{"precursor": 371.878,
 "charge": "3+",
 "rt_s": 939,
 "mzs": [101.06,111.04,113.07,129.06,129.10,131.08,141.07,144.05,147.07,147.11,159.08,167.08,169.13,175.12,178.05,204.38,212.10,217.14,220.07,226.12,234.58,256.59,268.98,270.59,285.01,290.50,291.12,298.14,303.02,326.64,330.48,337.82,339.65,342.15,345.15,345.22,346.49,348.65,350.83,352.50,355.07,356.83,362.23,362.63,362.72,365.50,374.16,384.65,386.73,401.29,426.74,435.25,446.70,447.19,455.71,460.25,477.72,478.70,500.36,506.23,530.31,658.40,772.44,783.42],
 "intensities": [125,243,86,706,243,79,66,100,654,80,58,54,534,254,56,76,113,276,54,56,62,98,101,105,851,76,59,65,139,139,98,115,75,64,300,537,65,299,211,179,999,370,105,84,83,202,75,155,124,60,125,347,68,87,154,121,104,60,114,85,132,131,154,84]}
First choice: LMPNKQNLR (highly likely, 90%)
Monoisotopic mass: 1112.6124 Da | Intensity explained: 14% | Bond coverage: 5 of 8 | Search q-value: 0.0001 | Protein match: RNA-binding protein 33 (RBM33, Q96EV2) | Protein positions: 1081-1089 | Protein's organism: Homo sapiens | Neutral mass: 1112.612 Da | Residues whose order the peaks leave open: L1-M2, Q6-L8
Identified fragments: 175.12 [y1], 217.14 [a2], 290.50 [y7 3+], 386.73 [y6 2+], 426.74 [y7-NH3 2+], 435.25 [y7 2+], 530.31 [y4], 658.40 [y5], 772.44 [y6]

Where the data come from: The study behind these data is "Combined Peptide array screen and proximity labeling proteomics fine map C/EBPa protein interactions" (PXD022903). organism=Homo sapiens. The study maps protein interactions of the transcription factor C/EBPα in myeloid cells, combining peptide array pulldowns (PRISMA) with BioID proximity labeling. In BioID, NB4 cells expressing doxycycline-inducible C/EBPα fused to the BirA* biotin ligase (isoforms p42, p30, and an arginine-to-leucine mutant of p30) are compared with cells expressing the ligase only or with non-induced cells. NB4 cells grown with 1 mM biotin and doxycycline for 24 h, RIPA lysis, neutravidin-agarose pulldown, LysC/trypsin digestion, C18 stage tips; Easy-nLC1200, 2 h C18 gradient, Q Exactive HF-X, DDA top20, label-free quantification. Conditions of this sample: strain: NB4; material: cells; extract: neutravidin pulldown of biotinylated proteins; method: BioID, label-free DDA, Q Exactive HF-X. The proteins had been digested by trypsin. Spectra were acquired by HCD fragmentation.